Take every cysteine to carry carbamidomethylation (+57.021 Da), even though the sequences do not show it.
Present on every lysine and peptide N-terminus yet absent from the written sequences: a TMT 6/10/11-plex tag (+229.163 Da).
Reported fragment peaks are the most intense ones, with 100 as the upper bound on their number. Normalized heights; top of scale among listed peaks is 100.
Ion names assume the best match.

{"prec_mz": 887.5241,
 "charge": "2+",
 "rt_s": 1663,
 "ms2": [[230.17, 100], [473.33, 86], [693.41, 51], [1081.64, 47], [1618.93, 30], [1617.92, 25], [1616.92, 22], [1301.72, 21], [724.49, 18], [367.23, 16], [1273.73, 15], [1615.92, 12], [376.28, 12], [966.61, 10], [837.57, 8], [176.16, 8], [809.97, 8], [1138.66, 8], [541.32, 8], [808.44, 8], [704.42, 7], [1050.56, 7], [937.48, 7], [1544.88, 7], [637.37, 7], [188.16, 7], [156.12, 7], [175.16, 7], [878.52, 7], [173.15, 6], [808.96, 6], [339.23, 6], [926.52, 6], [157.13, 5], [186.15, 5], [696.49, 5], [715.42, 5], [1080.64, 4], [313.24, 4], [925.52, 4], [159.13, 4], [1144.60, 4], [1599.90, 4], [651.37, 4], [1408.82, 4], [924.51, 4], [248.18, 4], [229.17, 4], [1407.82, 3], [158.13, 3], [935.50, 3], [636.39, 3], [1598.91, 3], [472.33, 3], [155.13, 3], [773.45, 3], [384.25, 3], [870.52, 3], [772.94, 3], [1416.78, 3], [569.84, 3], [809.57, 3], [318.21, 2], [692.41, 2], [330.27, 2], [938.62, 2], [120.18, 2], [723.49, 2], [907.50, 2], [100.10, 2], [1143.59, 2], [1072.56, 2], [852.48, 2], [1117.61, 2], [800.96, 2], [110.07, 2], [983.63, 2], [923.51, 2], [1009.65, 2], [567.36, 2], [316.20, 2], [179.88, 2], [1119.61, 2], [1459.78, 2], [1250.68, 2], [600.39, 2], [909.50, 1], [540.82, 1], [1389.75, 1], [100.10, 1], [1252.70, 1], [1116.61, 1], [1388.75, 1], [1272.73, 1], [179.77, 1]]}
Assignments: y(1)+ at 376.28, y(2)+ at 473.33, y(3)+ at 636.39, y(4)+ at 693.41, y(5)+ at 808.44, y(6)+ at 937.48, y(7)+ at 1050.56, y(8)+ at 1407.82, y(8)++ at 704.42, b(1)+ at 367.23, b(2)+ at 724.49, b(3)+ at 837.57, b(4)+ at 966.61, b(5)+ at 1081.64, b(5)++ at 541.32, b(6)+ at 1138.66, b(6)++ at 569.84, b(7)+ at 1301.72, b(7)++ at 651.37, a(1)+ at 339.23, a(2)+ at 696.49, a(3)+ at 809.57, a(4)+ at 938.62, a(7)+ at 1273.73, p-H2O++ at 878.52, internal-KLE at 600.39, internal-KLED at 715.42, imm H at 110.07, intact tag at 230.17, y(8)+ M+1 at 1408.82
Call: HKLEDGYPK
Certainty: firm, 99%
Modifications: only the fixed ones | Molecular formula: C73[13C]12H135N16[15N]3O21 | Theoretical neutral mass: 1773.0394 Da | Backbone bonds with an ion: 8 of 8 | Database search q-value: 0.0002 | Protein: Hemopexin (hpxa, A0A669C9W7) | Residues the ladder does not order: none

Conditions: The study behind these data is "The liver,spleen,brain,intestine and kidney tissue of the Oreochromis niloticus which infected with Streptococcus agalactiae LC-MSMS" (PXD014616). In terms of species, the sample is from Oreochromis niloticus niloticus. The sample: fraction: 10. The proteins underwent trypsin digestion. Instrument used: Q Exactive. Fragmentation used: HCD.